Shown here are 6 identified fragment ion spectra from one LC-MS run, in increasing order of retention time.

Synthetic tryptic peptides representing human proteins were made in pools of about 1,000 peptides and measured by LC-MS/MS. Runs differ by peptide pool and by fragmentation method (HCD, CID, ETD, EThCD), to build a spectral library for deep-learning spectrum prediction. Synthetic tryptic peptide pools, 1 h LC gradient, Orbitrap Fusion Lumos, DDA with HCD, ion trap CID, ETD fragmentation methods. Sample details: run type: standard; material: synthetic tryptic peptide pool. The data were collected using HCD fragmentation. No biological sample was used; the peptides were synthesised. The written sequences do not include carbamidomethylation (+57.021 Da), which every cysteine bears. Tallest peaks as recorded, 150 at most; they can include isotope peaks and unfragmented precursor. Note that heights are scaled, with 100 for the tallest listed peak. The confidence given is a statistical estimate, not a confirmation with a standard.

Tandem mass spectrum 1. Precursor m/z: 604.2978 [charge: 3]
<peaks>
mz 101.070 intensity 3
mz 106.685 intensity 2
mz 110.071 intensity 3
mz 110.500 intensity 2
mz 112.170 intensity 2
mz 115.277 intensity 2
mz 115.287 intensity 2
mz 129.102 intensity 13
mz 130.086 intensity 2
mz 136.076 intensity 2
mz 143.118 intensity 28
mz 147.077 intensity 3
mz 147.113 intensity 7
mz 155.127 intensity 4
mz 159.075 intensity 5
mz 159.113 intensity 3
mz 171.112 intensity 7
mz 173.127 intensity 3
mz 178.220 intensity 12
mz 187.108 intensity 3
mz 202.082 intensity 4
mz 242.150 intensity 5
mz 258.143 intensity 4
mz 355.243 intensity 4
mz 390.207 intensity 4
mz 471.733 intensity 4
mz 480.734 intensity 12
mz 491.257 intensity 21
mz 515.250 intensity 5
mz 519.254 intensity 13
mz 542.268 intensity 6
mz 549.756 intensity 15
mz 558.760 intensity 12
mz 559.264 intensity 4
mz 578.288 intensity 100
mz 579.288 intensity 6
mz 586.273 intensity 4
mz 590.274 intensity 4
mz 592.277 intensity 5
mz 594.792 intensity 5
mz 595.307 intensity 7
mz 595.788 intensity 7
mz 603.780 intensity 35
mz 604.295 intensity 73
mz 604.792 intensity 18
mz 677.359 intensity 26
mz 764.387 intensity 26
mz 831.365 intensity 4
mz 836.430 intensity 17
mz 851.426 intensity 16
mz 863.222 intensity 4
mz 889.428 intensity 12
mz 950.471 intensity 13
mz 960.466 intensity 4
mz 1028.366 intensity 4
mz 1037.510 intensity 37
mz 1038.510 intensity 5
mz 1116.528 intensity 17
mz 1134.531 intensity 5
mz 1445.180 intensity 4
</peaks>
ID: QLEKSTSDASSVSTSQR (0.99)
Bonds covered: 9 of 16 | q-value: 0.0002
Fragment matches: 390.207 is y_3 +SQR, 491.257 is y_4 +T, 578.288 is y_5 +S, 677.359 is y_6 +V, 764.387 is y_7 +S, 851.426 is y_8 +S, 519.254 is y_10(2+) +DA, 242.150 is b_2 +QL, 889.428 is b_8, 960.466 is b_9 +A, 480.734 is b_9(2+), 1134.531 is b_11 +SS, 471.733 is b_9-H2O(2+), 515.250 is b_10-H2O(2+), 1116.528 is b_11-H2O, 558.760 is b_11-H2O(2+), 101.070 is a_1, 604.295 is precursor(3+), 159.075 is int AS, 159.113 is int SV-CO, 187.108 is int SV, 258.143 is int EK, 559.264 is b_11-H2O(2+)+i, 579.288 is y_5+i

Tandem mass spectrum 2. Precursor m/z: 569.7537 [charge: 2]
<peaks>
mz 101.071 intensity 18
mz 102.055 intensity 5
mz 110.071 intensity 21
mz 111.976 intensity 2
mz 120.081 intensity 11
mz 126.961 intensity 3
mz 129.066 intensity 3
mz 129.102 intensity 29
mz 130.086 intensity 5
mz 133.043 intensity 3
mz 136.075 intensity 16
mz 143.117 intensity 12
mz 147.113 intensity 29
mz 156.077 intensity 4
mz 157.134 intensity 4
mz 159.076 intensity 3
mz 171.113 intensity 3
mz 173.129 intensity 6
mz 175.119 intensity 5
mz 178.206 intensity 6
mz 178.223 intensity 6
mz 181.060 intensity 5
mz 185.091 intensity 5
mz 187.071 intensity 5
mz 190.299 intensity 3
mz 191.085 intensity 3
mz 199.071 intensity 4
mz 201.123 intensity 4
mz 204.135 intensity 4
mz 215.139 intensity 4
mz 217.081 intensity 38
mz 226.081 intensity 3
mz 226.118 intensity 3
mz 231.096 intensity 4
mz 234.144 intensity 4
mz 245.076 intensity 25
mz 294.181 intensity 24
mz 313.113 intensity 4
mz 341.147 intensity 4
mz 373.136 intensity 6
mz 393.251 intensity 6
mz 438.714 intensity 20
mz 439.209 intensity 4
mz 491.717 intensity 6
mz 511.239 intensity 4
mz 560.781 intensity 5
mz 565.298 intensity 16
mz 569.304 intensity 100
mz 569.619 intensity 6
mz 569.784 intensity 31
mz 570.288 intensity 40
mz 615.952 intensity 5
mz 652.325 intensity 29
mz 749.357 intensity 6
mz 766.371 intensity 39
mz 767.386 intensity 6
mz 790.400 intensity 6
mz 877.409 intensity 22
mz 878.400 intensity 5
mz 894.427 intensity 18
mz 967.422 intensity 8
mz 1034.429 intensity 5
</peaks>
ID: DEQNSGDVFK (0.99)
Bonds covered: 7 of 9 | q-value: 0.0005
Fragment matches: 147.113 is y_1 +K, 294.181 is y_2 +F, 393.251 is y_3 +V, 565.298 is y_5 +GD, 652.325 is y_6 +S, 766.371 is y_7 +N, 894.427 is y_8 +Q, 245.076 is b_2 +DE, 373.136 is b_3 +Q, 129.102 is y_1-H2O, 130.086 is y_1-NH3, 877.409 is y_8-NH3, 438.714 is y_8-H2O(2+), 439.209 is y_8-NH3(2+), 217.081 is a_2, 101.071 is immonium Q, 102.055 is immonium E, 120.081 is immonium F, 767.386 is y_7+i, 878.400 is y_8-NH3+i

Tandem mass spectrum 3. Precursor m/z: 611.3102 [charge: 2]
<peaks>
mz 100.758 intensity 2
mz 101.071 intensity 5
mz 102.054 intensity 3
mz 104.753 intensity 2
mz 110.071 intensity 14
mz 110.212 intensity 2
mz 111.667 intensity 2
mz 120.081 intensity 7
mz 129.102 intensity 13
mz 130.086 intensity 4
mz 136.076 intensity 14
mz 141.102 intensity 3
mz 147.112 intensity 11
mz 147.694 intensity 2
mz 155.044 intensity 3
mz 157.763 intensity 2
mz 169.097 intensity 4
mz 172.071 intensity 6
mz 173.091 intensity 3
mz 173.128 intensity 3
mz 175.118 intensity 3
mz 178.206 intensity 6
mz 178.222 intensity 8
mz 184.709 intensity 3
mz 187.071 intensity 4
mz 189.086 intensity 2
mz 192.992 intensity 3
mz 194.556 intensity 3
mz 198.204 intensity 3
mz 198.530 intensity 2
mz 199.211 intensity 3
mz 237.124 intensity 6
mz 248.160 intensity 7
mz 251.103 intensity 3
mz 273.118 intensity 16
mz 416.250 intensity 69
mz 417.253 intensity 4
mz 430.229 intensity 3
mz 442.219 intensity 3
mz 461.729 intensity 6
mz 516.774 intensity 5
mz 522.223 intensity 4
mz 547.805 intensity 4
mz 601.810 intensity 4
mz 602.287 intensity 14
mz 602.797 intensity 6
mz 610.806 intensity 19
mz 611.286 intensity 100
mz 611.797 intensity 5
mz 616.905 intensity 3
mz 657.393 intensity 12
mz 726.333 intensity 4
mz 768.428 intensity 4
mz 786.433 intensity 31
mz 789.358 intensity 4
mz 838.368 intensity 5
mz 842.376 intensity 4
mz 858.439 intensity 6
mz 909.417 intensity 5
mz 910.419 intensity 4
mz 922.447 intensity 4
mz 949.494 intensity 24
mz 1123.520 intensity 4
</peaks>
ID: GNTYEQIPATK (0.99)
Bonds covered: 7 of 10 | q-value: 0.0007
Fragment matches: 147.112 is y_1 +K, 248.160 is y_2 +T, 416.250 is y_4 +PA, 657.393 is y_6 +QI, 786.433 is y_7 +E, 949.494 is y_8 +Y, 172.071 is b_2 +GN, 273.118 is b_3 +T, 129.102 is y_1-H2O, 130.086 is y_1-NH3, 768.428 is y_7-H2O, 516.774 is y_9-H2O(2+), 155.044 is b_2-NH3, 602.797 is precursor-NH3(2+), 141.102 is int PA-CO, 169.097 is int PA, 173.091 is int AT, 522.223 is int TYEQ, 101.071 is immonium Q, 102.054 is immonium E, 136.076 is immonium Y, 417.253 is y_4+i

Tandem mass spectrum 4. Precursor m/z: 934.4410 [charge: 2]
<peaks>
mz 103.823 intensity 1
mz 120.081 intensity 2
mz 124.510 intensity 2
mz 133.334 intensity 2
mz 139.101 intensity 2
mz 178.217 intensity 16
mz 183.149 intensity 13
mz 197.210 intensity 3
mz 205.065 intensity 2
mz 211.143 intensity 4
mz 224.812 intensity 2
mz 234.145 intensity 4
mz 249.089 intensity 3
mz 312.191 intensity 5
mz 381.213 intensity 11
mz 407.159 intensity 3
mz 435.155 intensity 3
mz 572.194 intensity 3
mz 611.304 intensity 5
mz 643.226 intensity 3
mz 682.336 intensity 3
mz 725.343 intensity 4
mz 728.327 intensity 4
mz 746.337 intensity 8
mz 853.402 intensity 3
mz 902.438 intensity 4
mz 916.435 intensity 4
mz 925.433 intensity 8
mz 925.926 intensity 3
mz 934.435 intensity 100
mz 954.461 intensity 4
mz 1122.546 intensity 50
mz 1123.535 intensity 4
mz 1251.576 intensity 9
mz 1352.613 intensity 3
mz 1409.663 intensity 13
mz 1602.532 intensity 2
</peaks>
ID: PITM[+15.9949]GTEPATQNTEFSK (0.99)
Bonds covered: 12 of 16 | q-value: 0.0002
Fragment matches: 234.145 is y_2 +SK, 381.213 is y_3 +F, 611.304 is y_5 +TE, 725.343 is y_6 +N, 853.402 is y_7 +Q, 954.461 is y_8 +T, 1122.546 is y_10 +PA, 1251.576 is y_11 +E, 1352.613 is y_12 +T, 1409.663 is y_13 +G, 211.143 is b_2 +PI, 312.191 is b_3 +T, 746.337 is b_7, 682.336 is b_7-CH4SO, 728.327 is b_7-H2O, 183.149 is a_2, 902.438 is precursor-CH4SO(2+), 925.433 is precursor-H2O(2+), 934.435 is precursor(2+), 205.065 is int M[+15.9949]G, 249.089 is int TM[+15.9949], 407.159 is int TM[+15.9949]GT, 435.155 is int M[+15.9949]GTE, 120.081 is immonium F, 925.926 is precursor-H2O(2+)+i, 1123.535 is y_10+i

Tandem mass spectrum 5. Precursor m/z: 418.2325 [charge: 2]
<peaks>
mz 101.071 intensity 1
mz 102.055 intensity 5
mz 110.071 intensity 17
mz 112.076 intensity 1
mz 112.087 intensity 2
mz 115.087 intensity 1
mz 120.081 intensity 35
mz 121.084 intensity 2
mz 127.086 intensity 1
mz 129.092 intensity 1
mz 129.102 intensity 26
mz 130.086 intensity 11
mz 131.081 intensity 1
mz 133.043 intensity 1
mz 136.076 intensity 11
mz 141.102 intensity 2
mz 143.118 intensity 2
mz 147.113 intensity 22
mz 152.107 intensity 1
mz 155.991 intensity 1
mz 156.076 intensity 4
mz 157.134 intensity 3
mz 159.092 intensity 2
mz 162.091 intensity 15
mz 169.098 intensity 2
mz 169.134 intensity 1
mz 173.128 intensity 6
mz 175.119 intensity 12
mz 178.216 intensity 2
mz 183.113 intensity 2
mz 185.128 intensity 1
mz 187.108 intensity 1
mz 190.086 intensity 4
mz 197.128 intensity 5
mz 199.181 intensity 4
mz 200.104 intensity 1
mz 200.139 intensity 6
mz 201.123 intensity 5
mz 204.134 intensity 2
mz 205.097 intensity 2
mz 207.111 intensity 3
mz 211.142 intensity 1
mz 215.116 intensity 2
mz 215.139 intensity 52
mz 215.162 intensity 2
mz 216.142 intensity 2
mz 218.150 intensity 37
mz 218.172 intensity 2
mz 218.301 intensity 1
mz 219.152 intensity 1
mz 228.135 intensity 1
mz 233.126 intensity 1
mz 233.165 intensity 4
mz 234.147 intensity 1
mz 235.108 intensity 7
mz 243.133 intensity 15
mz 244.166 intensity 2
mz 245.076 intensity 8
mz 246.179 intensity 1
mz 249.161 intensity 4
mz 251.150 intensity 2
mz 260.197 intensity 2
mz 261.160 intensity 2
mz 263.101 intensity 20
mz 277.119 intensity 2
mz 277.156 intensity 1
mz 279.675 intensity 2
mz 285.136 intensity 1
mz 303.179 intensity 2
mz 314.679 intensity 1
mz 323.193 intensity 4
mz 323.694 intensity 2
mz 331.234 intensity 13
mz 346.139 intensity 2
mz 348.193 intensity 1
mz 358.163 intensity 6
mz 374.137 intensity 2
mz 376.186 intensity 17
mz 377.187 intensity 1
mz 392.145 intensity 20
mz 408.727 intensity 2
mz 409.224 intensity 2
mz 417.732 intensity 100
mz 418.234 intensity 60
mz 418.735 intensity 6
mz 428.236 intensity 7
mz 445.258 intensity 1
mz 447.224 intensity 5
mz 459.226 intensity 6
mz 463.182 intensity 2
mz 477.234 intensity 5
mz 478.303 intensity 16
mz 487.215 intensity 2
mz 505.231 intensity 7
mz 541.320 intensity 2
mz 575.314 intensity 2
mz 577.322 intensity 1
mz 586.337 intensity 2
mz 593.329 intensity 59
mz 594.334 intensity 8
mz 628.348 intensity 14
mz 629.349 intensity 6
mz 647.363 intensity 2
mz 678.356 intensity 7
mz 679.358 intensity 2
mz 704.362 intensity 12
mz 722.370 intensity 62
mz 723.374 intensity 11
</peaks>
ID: LEDFIAK (0.99)
Bonds covered: 6 of 6 | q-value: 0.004
Fragment matches: 147.113 is y_1 +K, 218.150 is y_2 +A, 331.234 is y_3 +I, 478.303 is y_4 +F, 593.329 is y_5 +D, 722.370 is y_6 +E, 243.133 is b_2 +LE, 358.163 is b_3 +D, 505.231 is b_4 +F, 129.102 is y_1-H2O, 130.086 is y_1-NH3, 200.139 is y_2-H2O, 201.123 is y_2-NH3, 575.314 is y_5-H2O, 704.362 is y_6-H2O, 487.215 is b_4-H2O, 215.139 is a_2, 477.234 is a_4, 409.224 is precursor-H2O(2+), 418.234 is precursor(2+), 157.134 is int IA-CO, 185.128 is int IA, 233.165 is int FI-CO, 235.108 is int DF-CO, 245.076 is int ED, 261.160 is int FI, 263.101 is int DF, 374.137 is int EDF-H2O, 376.186 is int DFI, 392.145 is int EDF, 447.224 is int DFIA, 102.055 is immonium E, 120.081 is immonium F, 121.084 is immonium F+i, 216.142 is a_2+i, 219.152 is y_2+i, 377.187 is int DFI+i, 418.735 is precursor(2+)+i, 594.334 is y_5+i, 723.374 is y_6+i

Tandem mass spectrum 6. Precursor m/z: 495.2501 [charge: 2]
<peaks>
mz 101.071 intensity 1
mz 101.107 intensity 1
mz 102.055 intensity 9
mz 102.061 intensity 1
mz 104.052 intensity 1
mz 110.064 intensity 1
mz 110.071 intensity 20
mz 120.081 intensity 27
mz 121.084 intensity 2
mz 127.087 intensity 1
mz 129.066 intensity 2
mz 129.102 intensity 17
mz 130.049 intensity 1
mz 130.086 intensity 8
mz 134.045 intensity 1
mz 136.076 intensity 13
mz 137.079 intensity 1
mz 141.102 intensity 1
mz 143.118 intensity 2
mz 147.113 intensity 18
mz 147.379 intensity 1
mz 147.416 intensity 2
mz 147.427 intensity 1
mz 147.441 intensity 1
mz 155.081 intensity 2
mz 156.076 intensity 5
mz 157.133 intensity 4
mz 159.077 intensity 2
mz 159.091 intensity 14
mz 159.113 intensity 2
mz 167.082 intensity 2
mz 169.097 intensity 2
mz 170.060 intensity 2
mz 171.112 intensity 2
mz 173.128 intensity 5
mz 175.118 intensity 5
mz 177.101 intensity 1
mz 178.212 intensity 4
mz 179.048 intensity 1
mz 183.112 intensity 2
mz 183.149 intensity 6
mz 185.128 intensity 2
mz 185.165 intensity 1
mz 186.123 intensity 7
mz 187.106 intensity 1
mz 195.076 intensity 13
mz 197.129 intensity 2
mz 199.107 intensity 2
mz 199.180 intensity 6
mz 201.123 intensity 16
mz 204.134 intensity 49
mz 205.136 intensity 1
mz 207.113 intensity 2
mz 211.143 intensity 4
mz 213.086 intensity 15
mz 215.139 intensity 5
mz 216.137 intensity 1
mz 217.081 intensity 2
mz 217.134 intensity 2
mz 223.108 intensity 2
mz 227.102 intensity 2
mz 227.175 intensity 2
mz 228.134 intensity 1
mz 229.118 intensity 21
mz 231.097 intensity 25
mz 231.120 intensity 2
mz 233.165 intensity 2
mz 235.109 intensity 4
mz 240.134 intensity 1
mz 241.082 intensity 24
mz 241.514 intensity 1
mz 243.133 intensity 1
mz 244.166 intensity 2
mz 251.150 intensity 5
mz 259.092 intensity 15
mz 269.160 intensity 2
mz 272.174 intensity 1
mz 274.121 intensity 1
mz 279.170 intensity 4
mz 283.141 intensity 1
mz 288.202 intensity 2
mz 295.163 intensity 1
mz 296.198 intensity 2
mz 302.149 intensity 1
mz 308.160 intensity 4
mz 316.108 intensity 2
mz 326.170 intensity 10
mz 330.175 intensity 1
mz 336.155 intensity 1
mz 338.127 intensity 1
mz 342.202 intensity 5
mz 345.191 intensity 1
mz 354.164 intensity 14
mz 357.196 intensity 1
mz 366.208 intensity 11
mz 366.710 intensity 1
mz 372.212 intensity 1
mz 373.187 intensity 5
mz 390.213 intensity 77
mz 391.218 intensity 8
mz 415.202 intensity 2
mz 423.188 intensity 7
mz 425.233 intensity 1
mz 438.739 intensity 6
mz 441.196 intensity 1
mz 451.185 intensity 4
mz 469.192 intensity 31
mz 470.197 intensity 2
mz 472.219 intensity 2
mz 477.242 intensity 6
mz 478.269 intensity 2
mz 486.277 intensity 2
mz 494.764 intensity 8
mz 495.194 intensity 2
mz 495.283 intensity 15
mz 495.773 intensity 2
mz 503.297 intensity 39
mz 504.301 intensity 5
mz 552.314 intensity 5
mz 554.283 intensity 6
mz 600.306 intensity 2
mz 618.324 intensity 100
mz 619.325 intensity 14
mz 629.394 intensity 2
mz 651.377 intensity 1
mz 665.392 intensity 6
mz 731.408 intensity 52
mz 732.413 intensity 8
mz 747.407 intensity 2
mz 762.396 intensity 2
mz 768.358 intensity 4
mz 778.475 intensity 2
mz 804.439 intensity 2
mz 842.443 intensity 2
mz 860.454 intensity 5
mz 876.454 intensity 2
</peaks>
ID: EEIDIWGK (0.99)
Bonds covered: 7 of 7 | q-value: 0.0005
Fragment matches: 147.113 is y_1 +K, 204.134 is y_2 +G, 390.213 is y_3 +W, 503.297 is y_4 +I, 618.324 is y_5 +D, 731.408 is y_6 +I, 366.208 is y_6(2+), 860.454 is y_7 +E, 259.092 is b_2 +EE, 129.102 is y_1-H2O, 130.086 is y_1-NH3, 186.123 is y_2-H2O, 187.106 is y_2-NH3, 373.187 is y_3-NH3, 842.443 is y_7-H2O, 241.082 is b_2-H2O, 354.164 is b_3-H2O, 469.192 is b_4-H2O, 768.358 is b_6-H2O, 102.055 is a_1, 231.097 is a_2, 201.123 is int ID-CO, 215.139 is int EI-CO, 229.118 is int ID, 243.133 is int EI, 342.202 is int IDI, 357.196 is int IWG, 415.202 is int DIW, 472.219 is int DIWG, 101.107 is immonium K, 159.091 is immonium W, 205.136 is y_2+i, 366.710 is y_6(2+)+i, 391.218 is y_3+i, 470.197 is b_4-H2O+i, 504.301 is y_4+i, 619.325 is y_5+i, 732.413 is y_6+i